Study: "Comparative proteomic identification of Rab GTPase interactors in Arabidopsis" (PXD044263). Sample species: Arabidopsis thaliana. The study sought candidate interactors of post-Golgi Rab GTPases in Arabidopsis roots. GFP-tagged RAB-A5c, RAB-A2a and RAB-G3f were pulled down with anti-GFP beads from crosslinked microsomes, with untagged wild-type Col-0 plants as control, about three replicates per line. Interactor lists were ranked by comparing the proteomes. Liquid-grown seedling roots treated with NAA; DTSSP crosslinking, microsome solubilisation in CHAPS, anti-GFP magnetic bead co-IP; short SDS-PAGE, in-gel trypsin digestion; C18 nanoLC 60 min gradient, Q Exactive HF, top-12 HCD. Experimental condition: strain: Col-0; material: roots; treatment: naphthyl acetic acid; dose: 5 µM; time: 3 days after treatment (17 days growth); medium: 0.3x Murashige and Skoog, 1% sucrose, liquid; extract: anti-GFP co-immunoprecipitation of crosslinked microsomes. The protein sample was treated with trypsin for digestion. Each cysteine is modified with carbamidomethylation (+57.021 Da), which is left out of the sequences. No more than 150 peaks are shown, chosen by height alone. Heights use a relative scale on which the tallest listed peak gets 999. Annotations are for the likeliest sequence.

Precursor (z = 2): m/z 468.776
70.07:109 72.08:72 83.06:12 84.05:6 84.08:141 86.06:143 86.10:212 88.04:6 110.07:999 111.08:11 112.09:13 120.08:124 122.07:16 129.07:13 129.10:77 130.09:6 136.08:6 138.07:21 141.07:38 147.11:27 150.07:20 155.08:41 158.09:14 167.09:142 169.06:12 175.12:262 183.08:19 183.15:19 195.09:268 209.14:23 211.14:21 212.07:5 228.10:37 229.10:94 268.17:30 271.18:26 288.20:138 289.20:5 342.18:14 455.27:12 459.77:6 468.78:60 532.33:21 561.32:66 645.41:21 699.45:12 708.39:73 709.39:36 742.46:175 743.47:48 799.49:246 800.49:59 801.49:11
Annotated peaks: y1 +R (175.12), y2 +L (288.20), y4 +ML (532.33), y5 +L (645.41), y6 +P (742.46), y7 +G (799.49), b2 +HG (195.09), y1-NH3 (158.09), y2-NH3 (271.18), a2 (167.09), parent-H2O 2+ (459.77), parent 2+ (468.78), GP internal (155.08), PL-CO internal (183.15), PL internal (211.14), GPL internal (268.17), PLM internal (342.18), PLML internal (455.27), imm. P (70.07), imm. L/I (86.10), imm. H (110.07), imm. R-NH3 (112.09), imm. H isotope (111.08), y6 isotope (743.47), y7 isotope (800.49), y7 2nd isotope (801.49)
Candidates: {"HGPLMLLR": "99%"}
Calculated mass: 935.5375 Da | Share of listed intensity explained: 73% | Cleavages seen: 6 of 7 | Residues the ladder does not order: M5-L6